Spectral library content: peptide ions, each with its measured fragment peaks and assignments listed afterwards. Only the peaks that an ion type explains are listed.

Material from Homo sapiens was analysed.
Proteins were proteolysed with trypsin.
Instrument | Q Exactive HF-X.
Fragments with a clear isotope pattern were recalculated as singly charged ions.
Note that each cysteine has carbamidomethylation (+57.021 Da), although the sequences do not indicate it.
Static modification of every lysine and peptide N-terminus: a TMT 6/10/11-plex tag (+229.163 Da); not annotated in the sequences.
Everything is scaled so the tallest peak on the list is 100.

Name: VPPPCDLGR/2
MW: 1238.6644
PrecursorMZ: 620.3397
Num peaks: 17
158.093 4 y1-NH3
175.119 19 y1
195.113 3 int. PP
230.170 100 tag ion
301.244 39 a1
329.239 40 b1
345.225 23 y3
359.171 4 y6++
373.118 2 int. PCD
426.292 3 b2
456.224 4 y8++
470.171 5 int. PPCD
567.224 9 int. PPPCD
717.335 9 y6
814.388 24 y7
894.413 4 y8-NH3
911.441 55 y8
Est. probability: 0.95

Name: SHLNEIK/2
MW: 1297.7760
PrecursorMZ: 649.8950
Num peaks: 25
110.071 7 Imm-H
230.170 32 tag ion
289.207 5 a1
317.202 10 b1
341.197 1 b4++
376.276 17 y1
426.265 5 a2
436.252 1 b2-H2O
454.261 11 b2
489.359 9 y2
494.236 1 int. HLNE
539.351 2 a3
567.346 7 b3
618.402 3 y3
640.889 3 parent-H2O++
681.388 5 b4
715.418 1 y4-NH3
732.445 12 y4
782.434 2 a5
810.432 11 b5
845.530 10 y5
895.520 1 a6
923.514 5 b6
982.589 10 y6
1298.784 100 parent
Est. probability: 0.99

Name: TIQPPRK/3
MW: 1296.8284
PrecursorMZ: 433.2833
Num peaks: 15
101.071 11 Imm-Q
112.087 8 Imm-R-NH3
230.170 100 tag ion
303.223 7 a1
331.217 26 b1
376.276 39 y1
416.307 5 a2
444.302 36 b2
515.351 9 y2-NH3
544.365 6 a3
612.403 38 y3-NH3
709.456 42 y4-NH3
726.483 22 y4
967.626 9 y6
1297.834 81 parent
Est. probability: 0.90